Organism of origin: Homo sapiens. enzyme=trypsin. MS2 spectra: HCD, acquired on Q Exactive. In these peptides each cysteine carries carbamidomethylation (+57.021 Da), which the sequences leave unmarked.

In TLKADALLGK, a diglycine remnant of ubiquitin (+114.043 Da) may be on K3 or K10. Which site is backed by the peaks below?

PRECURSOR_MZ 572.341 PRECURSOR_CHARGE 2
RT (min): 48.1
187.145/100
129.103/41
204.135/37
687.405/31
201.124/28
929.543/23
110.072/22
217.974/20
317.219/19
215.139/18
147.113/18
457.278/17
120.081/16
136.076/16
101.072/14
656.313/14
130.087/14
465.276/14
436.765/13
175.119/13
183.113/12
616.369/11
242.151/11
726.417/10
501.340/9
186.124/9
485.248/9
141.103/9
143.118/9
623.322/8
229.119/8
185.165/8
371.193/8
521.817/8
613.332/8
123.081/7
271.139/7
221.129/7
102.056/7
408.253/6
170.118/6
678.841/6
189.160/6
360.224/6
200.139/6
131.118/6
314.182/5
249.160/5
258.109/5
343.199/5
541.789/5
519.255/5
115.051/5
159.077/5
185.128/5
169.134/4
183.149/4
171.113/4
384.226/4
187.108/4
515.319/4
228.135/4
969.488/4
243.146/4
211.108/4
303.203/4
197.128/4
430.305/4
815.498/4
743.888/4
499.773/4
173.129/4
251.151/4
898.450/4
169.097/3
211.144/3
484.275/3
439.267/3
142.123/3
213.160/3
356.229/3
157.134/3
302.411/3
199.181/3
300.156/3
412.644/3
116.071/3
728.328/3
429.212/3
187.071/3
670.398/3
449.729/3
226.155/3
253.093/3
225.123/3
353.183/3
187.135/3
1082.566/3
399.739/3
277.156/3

The site of modification is K3; the peptide is TLK[GG]ADALLGK. The site that agrees with y2 at 204.135, y3 at 317.219 and y7 at 687.405 is K3 and not K10.

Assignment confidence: 99%
Peak annotations: 147.11 [y1], 204.14 [y2], 317.22 [y3], 430.31 [y4], 501.34 [y5], 616.37 [y6], 687.41 [y7], 929.54 [y8], 465.28 [y8²⁺], 521.82 [y9²⁺], 215.14 [b2], 457.28 [b3], 129.10 [y1-H2O], 130.09 [y1-NH3], 186.12 [y2-H2O], 187.11 [y2-NH3], 197.13 [b2-H2O], 439.27 [b3-H2O], 187.15 [a2], 258.11 [int. ADA], 300.16 [int. DAL], 371.19 [int. ADAL], 429.21 [int. K[GG]AD]